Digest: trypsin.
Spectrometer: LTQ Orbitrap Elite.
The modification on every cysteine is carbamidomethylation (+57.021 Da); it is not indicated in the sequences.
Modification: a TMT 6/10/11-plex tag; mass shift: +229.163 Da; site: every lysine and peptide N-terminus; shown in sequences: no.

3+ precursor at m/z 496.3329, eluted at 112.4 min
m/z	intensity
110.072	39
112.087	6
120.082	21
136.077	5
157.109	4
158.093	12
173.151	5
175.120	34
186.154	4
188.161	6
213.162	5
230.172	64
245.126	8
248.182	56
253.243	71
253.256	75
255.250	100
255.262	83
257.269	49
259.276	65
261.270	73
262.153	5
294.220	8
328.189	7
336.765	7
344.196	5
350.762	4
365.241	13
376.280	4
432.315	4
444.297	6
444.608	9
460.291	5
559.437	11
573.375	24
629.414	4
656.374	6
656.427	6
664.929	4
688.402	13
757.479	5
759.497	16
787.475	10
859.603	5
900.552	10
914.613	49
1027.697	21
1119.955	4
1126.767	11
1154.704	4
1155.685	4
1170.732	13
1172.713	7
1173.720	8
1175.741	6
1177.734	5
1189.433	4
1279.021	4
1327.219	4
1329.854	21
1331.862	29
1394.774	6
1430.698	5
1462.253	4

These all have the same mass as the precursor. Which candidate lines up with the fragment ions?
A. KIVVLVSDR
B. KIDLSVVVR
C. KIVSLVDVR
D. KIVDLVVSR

Result: D, KIVDLVVSR. Count of matched b and y ions: 6 for A, 5 for B, 6 for C and 12 for D.

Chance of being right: 99%
Fragment annotation: 112.087 is imm R-NH3, 157.109 is y1-H2O, 158.093 is y1-NH3, 175.120 is y1, 230.172 is tag ion, 245.126 is y2-NH3, 262.153 is y2, 294.220 is b1(2+), 344.196 is y3-NH3, 350.762 is b2(2+), 460.291 is y4, 559.437 is a1, 573.375 is y5, 688.402 is y6, 787.475 is y7, 900.552 is y8, 914.613 is b4, 1027.697 is b5, 1126.767 is b6